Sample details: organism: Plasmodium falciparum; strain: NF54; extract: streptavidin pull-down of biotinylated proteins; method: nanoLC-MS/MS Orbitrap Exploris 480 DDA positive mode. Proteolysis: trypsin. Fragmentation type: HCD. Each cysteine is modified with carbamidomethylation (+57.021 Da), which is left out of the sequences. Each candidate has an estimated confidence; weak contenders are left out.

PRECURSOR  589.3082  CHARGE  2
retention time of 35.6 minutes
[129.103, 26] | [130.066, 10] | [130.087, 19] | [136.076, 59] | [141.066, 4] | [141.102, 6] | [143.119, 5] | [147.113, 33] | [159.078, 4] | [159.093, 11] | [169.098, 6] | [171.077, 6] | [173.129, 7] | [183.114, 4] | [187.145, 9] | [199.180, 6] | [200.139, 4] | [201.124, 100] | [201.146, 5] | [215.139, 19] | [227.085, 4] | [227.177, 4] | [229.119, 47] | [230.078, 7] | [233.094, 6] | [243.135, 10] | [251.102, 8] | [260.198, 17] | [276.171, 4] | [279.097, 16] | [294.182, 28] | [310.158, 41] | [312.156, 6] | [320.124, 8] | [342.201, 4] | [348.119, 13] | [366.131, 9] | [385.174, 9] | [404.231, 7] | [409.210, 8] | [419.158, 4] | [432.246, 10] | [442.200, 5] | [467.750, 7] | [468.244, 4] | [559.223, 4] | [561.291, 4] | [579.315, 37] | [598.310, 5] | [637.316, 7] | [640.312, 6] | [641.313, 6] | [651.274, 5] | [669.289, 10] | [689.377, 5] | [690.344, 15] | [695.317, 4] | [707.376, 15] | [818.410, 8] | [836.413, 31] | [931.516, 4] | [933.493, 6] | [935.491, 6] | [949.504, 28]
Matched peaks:
129.103 → y1-H2O
130.087 → y1-NH3
147.113 → y1
199.180 → internal LL-CO
201.124 → a2
215.139 → internal LE-CO
227.177 → internal LL
229.119 → b2
243.135 → internal LE
260.198 → y2
320.124 → internal FGD
342.201 → b3
432.246 → y4
579.315 → y5
690.344 → y6-NH3
707.376 → y6
818.410 → y7-H2O
836.413 → y7
949.504 → y8
Proposed sequence: DLLEQFGDLK [0.99]
Modifications: none | Formula: C53H84N12O18 | Cleavages seen: 7 of 9 | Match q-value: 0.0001 | Precursor neutral mass: 1176.602 Da | Order not fixed by the main ion series: D1-L2, G7-D8